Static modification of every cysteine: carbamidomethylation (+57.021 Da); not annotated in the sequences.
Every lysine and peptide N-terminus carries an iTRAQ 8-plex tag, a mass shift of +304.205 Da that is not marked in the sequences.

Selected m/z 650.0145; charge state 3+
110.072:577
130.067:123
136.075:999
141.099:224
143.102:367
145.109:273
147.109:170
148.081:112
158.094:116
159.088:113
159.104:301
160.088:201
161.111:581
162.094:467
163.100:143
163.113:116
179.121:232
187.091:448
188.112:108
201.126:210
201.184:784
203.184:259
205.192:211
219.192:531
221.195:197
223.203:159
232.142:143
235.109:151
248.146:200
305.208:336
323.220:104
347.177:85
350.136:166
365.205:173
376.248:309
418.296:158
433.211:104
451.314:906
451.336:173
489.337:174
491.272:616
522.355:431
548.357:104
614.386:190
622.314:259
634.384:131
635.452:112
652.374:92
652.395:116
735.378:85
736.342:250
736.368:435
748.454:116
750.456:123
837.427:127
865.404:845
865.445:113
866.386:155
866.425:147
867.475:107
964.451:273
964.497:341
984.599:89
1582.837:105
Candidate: ADMNEVYADLAK (confidence 0.99)
Elemental formula: C71[13C]14H138N20[15N]2O27S
Monoisotopic mass: 1947.0233 Da
Matched intensity: 30%
Backbone bonds with an ion: 9 of 11
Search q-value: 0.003
Neutral mass: 1947.022 Da
Residues whose order the peaks leave open: V6-A8
Matched peaks:
- 136.08: imm Y
- 376.25: b1
- 451.31: y1
- 491.27: b2
- 522.36: y2
- 622.31: b3
- 635.45: y3
- 736.37: b4
- 750.46: y4
- 865.40: b5

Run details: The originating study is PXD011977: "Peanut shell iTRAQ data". The biological source of the sample is Arachis hypogaea. Recorded for this sample: run type: fraction series; material: shell; extract: high-pH reversed-phase peptide fraction; itraq channels: mixed treatment conditions. Protease for the digest: trypsin. Data acquired on TripleTOF 5600.